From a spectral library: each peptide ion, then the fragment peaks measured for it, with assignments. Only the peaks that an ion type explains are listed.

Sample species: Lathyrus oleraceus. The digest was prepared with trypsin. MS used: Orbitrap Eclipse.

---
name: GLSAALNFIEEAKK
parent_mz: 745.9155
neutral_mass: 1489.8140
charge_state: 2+
peakList:
  - mz: 129.102
    intensity: 12
    assignment: "y1-H2O"
  - mz: 130.086
    intensity: 4
    assignment: "y1-NH3"
  - mz: 131.081
    intensity: 7
    assignment: "SA-CO internal"
  - mz: 143.118
    intensity: 43
    assignment: "a2"
  - mz: 147.113
    intensity: 8
    assignment: "y1"
  - mz: 157.133
    intensity: 3
    assignment: "AL-CO internal"
  - mz: 159.076
    intensity: 7
    assignment: "SA internal"
  - mz: 171.113
    intensity: 12
    assignment: "b2"
  - mz: 185.129
    intensity: 4
    assignment: "AL internal"
  - mz: 200.139
    intensity: 5
    assignment: "AK internal"
  - mz: 212.103
    intensity: 2
    assignment: "SAA-H2O internal"
  - mz: 228.135
    intensity: 3
    assignment: "LN internal"
  - mz: 230.114
    intensity: 15
    assignment: "SAA internal"
  - mz: 234.124
    intensity: 3
    assignment: "NF-CO internal"
  - mz: 240.134
    intensity: 30
    assignment: "b3-H2O"
  - mz: 258.145
    intensity: 20
    assignment: "b3"
  - mz: 262.119
    intensity: 3
    assignment: "NF internal"
  - mz: 275.208
    intensity: 9
    assignment: "y2"
  - mz: 299.172
    intensity: 4
    assignment: "ALN internal"
  - mz: 301.189
    intensity: 3
    assignment: "a4"
  - mz: 311.172
    intensity: 26
    assignment: "b4-H2O"
  - mz: 329.183
    intensity: 10
    assignment: "b4"
  - mz: 330.131
    intensity: 3
    assignment: "EEA internal"
  - mz: 343.198
    intensity: 4
    assignment: "LSAA internal"
  - mz: 346.246
    intensity: 14
    assignment: "y3"
  - mz: 372.225
    intensity: 16
    assignment: "a5"
  - mz: 375.203
    intensity: 7
    assignment: "LNF internal"
  - mz: 382.209
    intensity: 19
    assignment: "b5-H2O"
  - mz: 400.220
    intensity: 22
    assignment: "b5"
  - mz: 443.215
    intensity: 3
    assignment: "IEEA internal"
  - mz: 446.240
    intensity: 4
    assignment: "ALNF internal"
  - mz: 457.276
    intensity: 3
    assignment: "y4-H2O"
  - mz: 475.289
    intensity: 15
    assignment: "y4"
  - mz: 485.309
    intensity: 6
    assignment: "a6"
  - mz: 489.768
    intensity: 4
    assignment: "y8 2+"
  - mz: 495.293
    intensity: 5
    assignment: "b6-H2O"
  - mz: 504.248
    intensity: 3
    assignment: "NFIE internal"
  - mz: 513.304
    intensity: 6
    assignment: "b6"
  - mz: 546.310
    intensity: 9
    assignment: "y9 2+"
  - mz: 581.829
    intensity: 14
    assignment: "y10 2+"
  - mz: 586.317
    intensity: 6
    assignment: "y5-H2O"
  - mz: 604.330
    intensity: 27
    assignment: "y5"
  - mz: 610.321
    intensity: 3
    assignment: "b7-NH3"
  - mz: 617.346
    intensity: 12
    assignment: "y11 2+"
  - mz: 651.857
    intensity: 2
    assignment: "y12-H2O 2+"
  - mz: 652.350
    intensity: 4
    assignment: "y12-NH3 2+"
  - mz: 660.864
    intensity: 27
    assignment: "y12 2+"
  - mz: 717.414
    intensity: 31
    assignment: "y6"
  - mz: 736.908
    intensity: 6
    assignment: "precursor-H2O 2+"
  - mz: 757.384
    intensity: 3
    assignment: "b8-NH3"
  - mz: 774.418
    intensity: 4
    assignment: "b8"
  - mz: 864.484
    intensity: 47
    assignment: "y7"
  - mz: 960.514
    intensity: 3
    assignment: "y8-H2O"
  - mz: 961.501
    intensity: 11
    assignment: "y8-NH3"
  - mz: 978.527
    intensity: 100
    assignment: "y8"
  - mz: 1073.602
    intensity: 3
    assignment: "y9-H2O"
  - mz: 1074.584
    intensity: 7
    assignment: "y9-NH3"
  - mz: 1091.611
    intensity: 79
    assignment: "y9"
  - mz: 1144.628
    intensity: 2
    assignment: "y10-H2O"
  - mz: 1145.615
    intensity: 5
    assignment: "y10-NH3"
  - mz: 1162.648
    intensity: 63
    assignment: "y10"
  - mz: 1216.654
    intensity: 2
    assignment: "y11-NH3"
  - mz: 1233.685
    intensity: 20
    assignment: "y11"
  - mz: 1303.693
    intensity: 2
    assignment: "y12-NH3"
  - mz: 1320.718
    intensity: 28
    assignment: "y12"
How sure: 99%

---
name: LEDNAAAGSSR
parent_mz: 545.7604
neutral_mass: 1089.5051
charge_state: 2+
peakList:
  - mz: 86.096
    intensity: 6
    assignment: "imm. L/I"
  - mz: 102.055
    intensity: 1
    assignment: "imm. E"
  - mz: 158.092
    intensity: 1
    assignment: "y1-NH3"
  - mz: 175.119
    intensity: 11
    assignment: "y1"
  - mz: 215.139
    intensity: 13
    assignment: "a2"
  - mz: 230.078
    intensity: 1
    assignment: "DN internal"
  - mz: 301.115
    intensity: 2
    assignment: "DNA internal"
  - mz: 406.206
    intensity: 9
    assignment: "y4"
  - mz: 430.158
    intensity: 1
    assignment: "EDNA internal"
  - mz: 455.179
    intensity: 2
    assignment: "b4-NH3"
  - mz: 477.243
    intensity: 14
    assignment: "y5"
  - mz: 526.217
    intensity: 2
    assignment: "b5-NH3"
  - mz: 536.760
    intensity: 6
    assignment: "precursor-H2O 2+"
  - mz: 537.252
    intensity: 34
    assignment: "precursor-NH3 2+"
  - mz: 543.242
    intensity: 3
    assignment: "b5"
  - mz: 548.280
    intensity: 21
    assignment: "y6"
  - mz: 619.317
    intensity: 8
    assignment: "y7"
  - mz: 716.332
    intensity: 1
    assignment: "y8-NH3"
  - mz: 733.357
    intensity: 45
    assignment: "y8"
  - mz: 830.371
    intensity: 4
    assignment: "y9-H2O"
  - mz: 831.360
    intensity: 5
    assignment: "y9-NH3"
  - mz: 848.384
    intensity: 100
    assignment: "y9"
  - mz: 960.403
    intensity: 1
    assignment: "y10-NH3"
  - mz: 977.430
    intensity: 4
    assignment: "y10"
How sure: 99%

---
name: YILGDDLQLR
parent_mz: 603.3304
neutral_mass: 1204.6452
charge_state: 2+
peakList:
  - mz: 86.096
    intensity: 13
    assignment: "imm. L/I"
  - mz: 101.071
    intensity: 1
    assignment: "imm. Q"
  - mz: 136.076
    intensity: 39
    assignment: "imm. Y"
  - mz: 143.118
    intensity: 3
    assignment: "LG-CO internal"
  - mz: 171.113
    intensity: 1
    assignment: "LG internal"
  - mz: 175.119
    intensity: 8
    assignment: "y1"
  - mz: 199.181
    intensity: 4
    assignment: "IL-CO internal"
  - mz: 201.123
    intensity: 1
    assignment: "DL-CO internal"
  - mz: 227.175
    intensity: 2
    assignment: "IL internal"
  - mz: 229.118
    intensity: 1
    assignment: "DL internal"
  - mz: 249.160
    intensity: 74
    assignment: "a2"
  - mz: 277.155
    intensity: 21
    assignment: "b2"
  - mz: 286.139
    intensity: 1
    assignment: "LGD internal"
  - mz: 288.204
    intensity: 2
    assignment: "y2"
  - mz: 401.167
    intensity: 2
    assignment: "LGDD internal"
  - mz: 416.262
    intensity: 2
    assignment: "y3"
  - mz: 465.257
    intensity: 2
    assignment: "y8 2+"
  - mz: 529.346
    intensity: 12
    assignment: "y4"
  - mz: 644.373
    intensity: 14
    assignment: "y5"
  - mz: 759.402
    intensity: 9
    assignment: "y6"
  - mz: 799.392
    intensity: 1
    assignment: "y7-NH3"
  - mz: 816.422
    intensity: 52
    assignment: "y7"
  - mz: 912.476
    intensity: 2
    assignment: "y8-NH3"
  - mz: 929.506
    intensity: 100
    assignment: "y8"
  - mz: 1042.585
    intensity: 4
    assignment: "y9"
How sure: 99%

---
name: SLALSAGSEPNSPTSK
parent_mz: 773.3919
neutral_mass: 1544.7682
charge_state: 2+
peakList:
  - mz: 130.086
    intensity: 1
    assignment: "y1-NH3"
  - mz: 131.081
    intensity: 1
    assignment: "SA-CO internal"
  - mz: 147.113
    intensity: 2
    assignment: "y1"
  - mz: 157.133
    intensity: 8
    assignment: "LA-CO internal"
  - mz: 159.075
    intensity: 2
    assignment: "SA internal"
  - mz: 173.128
    intensity: 46
    assignment: "a2"
  - mz: 183.113
    intensity: 2
    assignment: "b2-H2O"
  - mz: 185.128
    intensity: 6
    assignment: "LA internal"
  - mz: 201.123
    intensity: 46
    assignment: "b2"
  - mz: 212.103
    intensity: 2
    assignment: "PN internal"
  - mz: 234.145
    intensity: 5
    assignment: "y2"
  - mz: 254.150
    intensity: 12
    assignment: "b3-H2O"
  - mz: 272.161
    intensity: 90
    assignment: "b3"
  - mz: 299.136
    intensity: 5
    assignment: "PNS internal"
  - mz: 335.193
    intensity: 2
    assignment: "y3"
  - mz: 357.250
    intensity: 6
    assignment: "a4"
  - mz: 367.237
    intensity: 2
    assignment: "b4-H2O"
  - mz: 385.245
    intensity: 10
    assignment: "b4"
  - mz: 414.236
    intensity: 5
    assignment: "y4-H2O"
  - mz: 432.246
    intensity: 36
    assignment: "y4"
  - mz: 444.286
    intensity: 2
    assignment: "a5"
  - mz: 454.266
    intensity: 6
    assignment: "b5-H2O"
  - mz: 472.278
    intensity: 6
    assignment: "b5"
  - mz: 497.237
    intensity: 2
    assignment: "PNSPT internal"
  - mz: 501.269
    intensity: 2
    assignment: "y5-H2O"
  - mz: 519.278
    intensity: 14
    assignment: "y5"
  - mz: 525.306
    intensity: 5
    assignment: "b6-H2O"
  - mz: 543.315
    intensity: 3
    assignment: "b6"
  - mz: 581.272
    intensity: 4
    assignment: "y12 2+"
  - mz: 600.338
    intensity: 3
    assignment: "b7"
  - mz: 616.294
    intensity: 2
    assignment: "y6-NH3"
  - mz: 633.325
    intensity: 2
    assignment: "y6"
  - mz: 637.816
    intensity: 3
    assignment: "y13 2+"
  - mz: 664.329
    intensity: 2
    assignment: "y14-H2O 2+"
  - mz: 712.361
    intensity: 5
    assignment: "y7-H2O"
  - mz: 730.374
    intensity: 100
    assignment: "y7"
  - mz: 764.383
    intensity: 3
    assignment: "precursor-H2O 2+"
  - mz: 798.400
    intensity: 4
    assignment: "b9-H2O"
  - mz: 841.405
    intensity: 10
    assignment: "y8-H2O"
  - mz: 859.416
    intensity: 17
    assignment: "y8"
  - mz: 946.446
    intensity: 26
    assignment: "y9"
  - mz: 985.459
    intensity: 9
    assignment: "y10-H2O"
  - mz: 1003.468
    intensity: 100
    assignment: "y10"
  - mz: 1056.498
    intensity: 4
    assignment: "y11-H2O"
  - mz: 1074.506
    intensity: 64
    assignment: "y11"
  - mz: 1143.526
    intensity: 10
    assignment: "y12-H2O"
  - mz: 1161.537
    intensity: 98
    assignment: "y12"
  - mz: 1256.623
    intensity: 2
    assignment: "y13-H2O"
  - mz: 1274.619
    intensity: 17
    assignment: "y13"
  - mz: 1345.662
    intensity: 8
    assignment: "y14"
How sure: 99%

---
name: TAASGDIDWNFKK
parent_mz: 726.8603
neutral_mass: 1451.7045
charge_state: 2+
peakList:
  - mz: 120.081
    intensity: 3
    assignment: "imm. F"
  - mz: 129.102
    intensity: 17
    assignment: "y1-H2O"
  - mz: 130.086
    intensity: 6
    assignment: "y1-NH3"
  - mz: 131.081
    intensity: 4
    assignment: "AS-CO internal"
  - mz: 145.097
    intensity: 100
    assignment: "a2"
  - mz: 147.113
    intensity: 11
    assignment: "y1"
  - mz: 159.076
    intensity: 9
    assignment: "AS internal"
  - mz: 159.091
    intensity: 2
    assignment: "imm. W"
  - mz: 173.092
    intensity: 81
    assignment: "b2"
  - mz: 226.119
    intensity: 5
    assignment: "b3-H2O"
  - mz: 230.114
    intensity: 3
    assignment: "AAS internal"
  - mz: 244.130
    intensity: 29
    assignment: "b3"
  - mz: 257.197
    intensity: 3
    assignment: "y2-H2O"
  - mz: 260.088
    intensity: 11
    assignment: "SGD internal"
  - mz: 275.208
    intensity: 14
    assignment: "y2"
  - mz: 276.171
    intensity: 7
    assignment: "FK internal"
  - mz: 286.142
    intensity: 3
    assignment: "GDI internal"
  - mz: 301.130
    intensity: 3
    assignment: "WN internal"
  - mz: 302.114
    intensity: 3
    assignment: "DW internal"
  - mz: 313.152
    intensity: 7
    assignment: "b4-H2O"
  - mz: 331.125
    intensity: 14
    assignment: "ASGD internal"
  - mz: 331.163
    intensity: 6
    assignment: "b4"
  - mz: 370.173
    intensity: 4
    assignment: "b5-H2O"
  - mz: 390.214
    intensity: 3
    assignment: "NFK internal"
  - mz: 416.158
    intensity: 5
    assignment: "DWN internal"
  - mz: 422.277
    intensity: 15
    assignment: "y3"
  - mz: 448.199
    intensity: 3
    assignment: "WNF internal"
  - mz: 475.760
    intensity: 5
    assignment: "y7 2+"
  - mz: 485.200
    intensity: 6
    assignment: "b6-H2O"
  - mz: 503.210
    intensity: 10
    assignment: "b6"
  - mz: 519.291
    intensity: 5
    assignment: "y4-NH3"
  - mz: 533.273
    intensity: 4
    assignment: "y8 2+"
  - mz: 536.320
    intensity: 24
    assignment: "y4"
  - mz: 561.784
    intensity: 14
    assignment: "y9 2+"
  - mz: 563.226
    intensity: 5
    assignment: "DWNF internal"
  - mz: 588.301
    intensity: 2
    assignment: "a7"
  - mz: 596.291
    intensity: 4
    assignment: "y10-H2O 2+"
  - mz: 598.278
    intensity: 3
    assignment: "b7-H2O"
  - mz: 605.300
    intensity: 42
    assignment: "y10 2+"
  - mz: 616.290
    intensity: 3
    assignment: "b7"
  - mz: 631.812
    intensity: 9
    assignment: "y11-H2O 2+"
  - mz: 640.819
    intensity: 54
    assignment: "y11 2+"
  - mz: 667.330
    intensity: 4
    assignment: "y12-H2O 2+"
  - mz: 676.334
    intensity: 17
    assignment: "y12 2+"
  - mz: 705.373
    intensity: 4
    assignment: "y5-NH3"
  - mz: 717.849
    intensity: 12
    assignment: "precursor-H2O 2+"
  - mz: 722.399
    intensity: 49
    assignment: "y5"
  - mz: 731.320
    intensity: 3
    assignment: "b8"
  - mz: 819.413
    intensity: 2
    assignment: "y6-H2O"
  - mz: 820.392
    intensity: 5
    assignment: "y6-NH3"
  - mz: 837.426
    intensity: 55
    assignment: "y6"
  - mz: 950.509
    intensity: 40
    assignment: "y7"
  - mz: 1065.535
    intensity: 21
    assignment: "y8"
  - mz: 1104.544
    intensity: 3
    assignment: "y9-H2O"
  - mz: 1105.533
    intensity: 3
    assignment: "y9-NH3"
  - mz: 1122.558
    intensity: 62
    assignment: "y9"
  - mz: 1191.579
    intensity: 4
    assignment: "y10-H2O"
  - mz: 1192.562
    intensity: 4
    assignment: "y10-NH3"
  - mz: 1209.589
    intensity: 74
    assignment: "y10"
  - mz: 1262.617
    intensity: 5
    assignment: "y11-H2O"
  - mz: 1280.627
    intensity: 50
    assignment: "y11"
  - mz: 1351.662
    intensity: 3
    assignment: "y12"
How sure: 99%